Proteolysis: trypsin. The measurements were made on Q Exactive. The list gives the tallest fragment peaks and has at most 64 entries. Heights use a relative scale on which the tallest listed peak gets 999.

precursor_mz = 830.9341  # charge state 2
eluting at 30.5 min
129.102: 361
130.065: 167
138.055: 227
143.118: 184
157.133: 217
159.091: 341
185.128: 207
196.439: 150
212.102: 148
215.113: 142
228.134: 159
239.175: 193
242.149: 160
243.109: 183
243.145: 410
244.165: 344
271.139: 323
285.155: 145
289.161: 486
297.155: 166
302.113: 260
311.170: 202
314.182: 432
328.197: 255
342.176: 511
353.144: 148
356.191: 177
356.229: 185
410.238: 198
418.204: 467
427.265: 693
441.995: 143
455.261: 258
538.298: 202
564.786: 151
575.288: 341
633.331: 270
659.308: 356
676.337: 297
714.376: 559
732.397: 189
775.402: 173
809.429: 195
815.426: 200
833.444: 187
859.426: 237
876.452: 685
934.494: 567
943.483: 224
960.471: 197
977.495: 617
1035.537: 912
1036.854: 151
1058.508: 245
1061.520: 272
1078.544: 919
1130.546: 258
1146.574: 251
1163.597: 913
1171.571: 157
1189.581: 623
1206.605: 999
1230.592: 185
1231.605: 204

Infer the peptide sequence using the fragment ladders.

The precursor sits at m/z 830.9341 with charge 2+, so the neutral mass is 1659.854 Da.

y-ion ladder, read starting at the C-terminus, from H2O plus a proton (19.018):
y 289.161: +270.143 = a gap that may be N + R (this step gives no order)
y 418.204: +129.043 = E
y 575.288: +157.084 = R(+0.98)
y 676.337: +101.049 = T
y 775.402: +99.065 = V
y 876.452: +101.050 = T
y 977.495: +101.043 = T
y 1078.544: +101.049 = T
y 1206.605: +128.061 = Q
Remainder from the last y ion to MH+: 454.26 = a stretch of undetermined residues

b ladder, starting at 1.007 for a proton, read from the N-terminus:
b2 185.128: +184.121 = a gap that may be A + L/I (this step gives no order)
b3 242.149: +57.021 = G
b 356.191: +114.042 = perhaps N, or G + G
b 455.261: +99.070 = V

Reading, N- to C-terminus: [gap 184.121]G[gap 114.042]VQTTTVTR(cit)E[gap 270.143] (unresolved stretches are given as masses).

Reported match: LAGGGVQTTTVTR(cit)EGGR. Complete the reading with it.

184.121 Da is LA, whose residues add up to 184.121.
114.042 Da is GG, whose residues add up to 114.043.
270.143 Da is GGR, whose residues add up to 270.144.
Its calculated mass is 1659.854 Da, and the precursor gives 1659.854.

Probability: 0.90
Fragment assignments: 157.133 (a2), 185.128 (b2), 215.113 (y2-NH3), 242.149 (b3), 243.109 (internal AGGG), 271.139 (internal GGGV), 285.155 (internal GVQ), 289.161 (y3), 328.197 (a5), 342.176 (internal GGVQ), 356.191 (b5), 418.204 (y4), 427.265 (a6), 455.261 (b6), 575.288 (y5), 659.308 (y6-NH3), 676.337 (y6), 775.402 (y7), 859.426 (y8-NH3), 876.452 (y8), 960.471 (y9-NH3), 977.495 (y9), 1061.520 (y10-NH3), 1078.544 (y10), 1189.581 (y11-NH3), 1206.605 (y11)